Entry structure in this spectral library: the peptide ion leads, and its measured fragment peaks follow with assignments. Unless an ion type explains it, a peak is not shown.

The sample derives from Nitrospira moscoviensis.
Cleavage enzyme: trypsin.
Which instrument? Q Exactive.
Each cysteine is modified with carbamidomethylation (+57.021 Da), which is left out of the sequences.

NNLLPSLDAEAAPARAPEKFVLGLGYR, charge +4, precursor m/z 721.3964
212.067/23 b(2)-NH3
227.103/12 int. PE
229.094/100 b(2)
280.167/15 int. LPS-H2O
298.141/15 int. APE
298.177/9 int. LPS
325.152/18 b(3)-NH3
342.178/87 b(3)
413.204/25 int. PSLD
565.312/14 y(5)
678.394/12 y(6)
837.480/22 y(15)^2
837.981/26 y(15)^2 iso1
872.997/19 y(16)^2
908.518/20 y(17)^2
909.018/25 y(17)^2 iso1
924.536/9 y(8)
973.039/17 y(18)^2
1008.558/20 y(19)^2
1066.071/20 y(20)^2
1066.571/30 y(20)^2 iso1
1122.615/14 y(21)^2
1166.126/16 y(22)^2
1166.629/27 y(22)^2 iso1
Est. probability: 99%

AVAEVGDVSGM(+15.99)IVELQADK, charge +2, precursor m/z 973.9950
143.118/50 a(2)
147.113/16 y(1)
171.113/100 b(2)
173.092/18 int. AE-CO
201.087/86 int. AE
201.124/10 int. EV-CO
229.119/10 int. EV
242.150/73 b(3)
262.141/16 y(2)
272.125/32 int. VGD
300.156/52 int. VAE
333.177/30 y(3)
343.198/39 a(4)
353.182/10 b(4)-H2O
371.193/84 b(4)
428.217/9 int. LQAD
443.224/15 y(4)-H2O
444.211/21 y(4)-NH3
461.236/30 y(4)
470.258/14 b(5)
574.321/44 y(5)
642.308/13 b(7)
703.365/38 y(6)
802.433/28 y(7)
915.521/14 y(8)
1055.572/15 y(10)-CH4SO
1119.571/12 y(10)
1142.610/36 y(11)-CH4SO
1206.607/28 y(11)
1241.681/11 y(12)-CH4SO
1413.729/30 y(14)-CH4SO
1477.728/19 y(14)
1512.796/10 y(15)-CH4SO
Est. probability: 99%

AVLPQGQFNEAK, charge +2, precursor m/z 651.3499
101.072/42 imm. Q
102.056/16 imm. E
120.081/46 imm. F
129.103/100 y(1)-H2O
130.087/24 y(1)-NH3
143.118/47 a(2)
147.113/34 y(1)
171.113/64 b(2)
218.151/18 y(2)
509.751/17 y(9)^2
608.308/18 y(5)
793.387/31 y(7)
1018.498/26 y(9)
Est. probability: 99%